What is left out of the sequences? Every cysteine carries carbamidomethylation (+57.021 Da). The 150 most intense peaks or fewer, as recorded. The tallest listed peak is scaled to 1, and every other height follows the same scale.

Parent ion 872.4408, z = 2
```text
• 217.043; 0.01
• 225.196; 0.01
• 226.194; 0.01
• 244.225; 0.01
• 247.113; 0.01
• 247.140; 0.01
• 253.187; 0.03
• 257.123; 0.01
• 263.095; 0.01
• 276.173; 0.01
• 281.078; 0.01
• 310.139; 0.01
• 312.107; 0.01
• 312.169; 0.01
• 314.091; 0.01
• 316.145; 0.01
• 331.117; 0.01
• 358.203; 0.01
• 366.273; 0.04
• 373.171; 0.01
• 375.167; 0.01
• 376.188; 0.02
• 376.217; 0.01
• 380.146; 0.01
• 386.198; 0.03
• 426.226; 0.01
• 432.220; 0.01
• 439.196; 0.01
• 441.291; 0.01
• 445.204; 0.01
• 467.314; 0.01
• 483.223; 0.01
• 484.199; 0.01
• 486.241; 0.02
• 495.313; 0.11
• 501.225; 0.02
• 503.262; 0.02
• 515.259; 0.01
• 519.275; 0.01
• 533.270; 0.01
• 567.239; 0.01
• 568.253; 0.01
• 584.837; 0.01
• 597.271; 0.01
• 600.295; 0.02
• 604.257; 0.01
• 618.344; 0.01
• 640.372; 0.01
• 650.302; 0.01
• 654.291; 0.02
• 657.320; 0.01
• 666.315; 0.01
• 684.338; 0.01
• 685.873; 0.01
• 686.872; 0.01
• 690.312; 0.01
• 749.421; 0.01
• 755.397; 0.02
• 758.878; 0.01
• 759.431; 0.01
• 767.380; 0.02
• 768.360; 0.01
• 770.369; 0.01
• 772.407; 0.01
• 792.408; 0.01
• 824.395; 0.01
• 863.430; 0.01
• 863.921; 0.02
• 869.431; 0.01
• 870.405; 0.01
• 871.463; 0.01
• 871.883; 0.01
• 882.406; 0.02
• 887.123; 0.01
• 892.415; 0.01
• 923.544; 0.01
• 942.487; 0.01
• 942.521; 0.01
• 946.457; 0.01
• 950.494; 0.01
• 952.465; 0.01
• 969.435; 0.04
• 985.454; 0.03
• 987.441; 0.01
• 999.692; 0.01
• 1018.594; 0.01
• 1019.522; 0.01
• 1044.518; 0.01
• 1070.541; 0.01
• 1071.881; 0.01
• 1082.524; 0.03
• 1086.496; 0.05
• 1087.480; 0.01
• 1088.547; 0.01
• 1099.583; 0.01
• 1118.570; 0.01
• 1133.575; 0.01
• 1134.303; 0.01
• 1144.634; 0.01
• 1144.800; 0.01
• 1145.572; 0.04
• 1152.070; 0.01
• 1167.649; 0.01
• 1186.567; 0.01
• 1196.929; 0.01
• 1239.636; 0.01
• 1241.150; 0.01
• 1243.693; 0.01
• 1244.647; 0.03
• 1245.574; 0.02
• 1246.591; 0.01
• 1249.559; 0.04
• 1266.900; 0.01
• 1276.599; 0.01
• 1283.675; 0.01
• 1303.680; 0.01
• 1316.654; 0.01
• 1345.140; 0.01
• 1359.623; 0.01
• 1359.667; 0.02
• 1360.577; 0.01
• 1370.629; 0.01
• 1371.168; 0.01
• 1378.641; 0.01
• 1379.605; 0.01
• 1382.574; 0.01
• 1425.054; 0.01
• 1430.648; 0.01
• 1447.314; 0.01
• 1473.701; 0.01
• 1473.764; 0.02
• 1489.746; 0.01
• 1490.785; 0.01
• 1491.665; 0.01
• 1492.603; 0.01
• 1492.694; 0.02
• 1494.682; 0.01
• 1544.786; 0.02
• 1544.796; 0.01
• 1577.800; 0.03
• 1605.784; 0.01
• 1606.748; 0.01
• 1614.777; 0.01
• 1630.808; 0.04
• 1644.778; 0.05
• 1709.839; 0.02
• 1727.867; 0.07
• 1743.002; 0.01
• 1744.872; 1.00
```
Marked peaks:
225.20,a2
253.19,b2
366.27,b3
495.31,b4
519.28,y4
640.37,b5-18
759.43,b6
863.43,prec-18^2
863.92,prec-17^2
870.41,y7
985.45,y8
1044.52,b9-18
1086.50,y9
1249.56,y10
1360.58,y11-18
1491.67,y12
Best hit: [Delta:H(2)C(2)]-LLLEYTDTSYEDKK
ID confidence: low, 40%
Other candidates: anything else - low, 60%
Neutral mass: 1742.867 Da

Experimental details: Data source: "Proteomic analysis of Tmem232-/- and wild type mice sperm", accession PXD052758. Derived from Mus musculus. Cleaved with trypsin. MS used: timsTOF Pro. Multiply charged fragments may be listed at their singly charged m/z, since the data were charge-deconvoluted.